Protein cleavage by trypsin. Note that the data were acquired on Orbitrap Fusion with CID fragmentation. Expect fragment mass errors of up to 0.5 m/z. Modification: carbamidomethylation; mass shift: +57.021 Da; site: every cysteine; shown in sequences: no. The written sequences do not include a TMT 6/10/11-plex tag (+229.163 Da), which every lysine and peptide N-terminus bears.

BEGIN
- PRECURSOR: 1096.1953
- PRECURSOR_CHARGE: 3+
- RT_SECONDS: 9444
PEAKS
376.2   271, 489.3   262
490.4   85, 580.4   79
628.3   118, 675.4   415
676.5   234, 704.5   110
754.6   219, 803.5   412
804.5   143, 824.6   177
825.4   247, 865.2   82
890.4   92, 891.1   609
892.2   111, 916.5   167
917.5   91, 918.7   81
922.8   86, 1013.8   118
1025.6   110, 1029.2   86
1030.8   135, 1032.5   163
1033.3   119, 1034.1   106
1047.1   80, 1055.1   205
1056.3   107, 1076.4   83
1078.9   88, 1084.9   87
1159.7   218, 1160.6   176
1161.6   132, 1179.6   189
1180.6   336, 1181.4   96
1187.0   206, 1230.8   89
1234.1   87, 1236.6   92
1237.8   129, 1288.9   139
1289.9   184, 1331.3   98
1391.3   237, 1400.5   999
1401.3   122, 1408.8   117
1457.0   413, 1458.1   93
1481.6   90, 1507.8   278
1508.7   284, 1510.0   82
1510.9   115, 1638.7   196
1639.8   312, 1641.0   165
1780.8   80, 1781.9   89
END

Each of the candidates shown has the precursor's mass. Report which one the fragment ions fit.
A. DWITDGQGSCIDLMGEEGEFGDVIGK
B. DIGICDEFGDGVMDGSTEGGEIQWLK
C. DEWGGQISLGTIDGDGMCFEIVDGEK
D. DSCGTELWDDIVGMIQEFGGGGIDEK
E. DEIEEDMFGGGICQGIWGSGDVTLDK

Choice B (DIGICDEFGDGVMDGSTEGGEIQWLK). Matches among the b and y ions: 4 for A, 18 for B, 2 for C, 4 for D and 2 for E.

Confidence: firm
Annotated peaks: 376.2 (y1+), 489.3 (y2+), 490.4 (y2+ iso1), 580.4 (y8++), 628.3 (b4+), 675.4 (y3+), 676.5 (y3+ iso1), 803.5 (y4+), 804.5 (y4+ iso1), 825.4 (y13++), 890.4 (y14++), 916.5 (y5+), 917.5 (y5+ iso1), 1032.5 (b7+), 1033.3 (b7+ iso1), 1159.7 (y8+), 1160.6 (y8+ iso1), 1179.6 (b8+), 1236.6 (b9+), 1507.8 (b12+), 1508.7 (b12+ iso1), 1638.7 (b13+)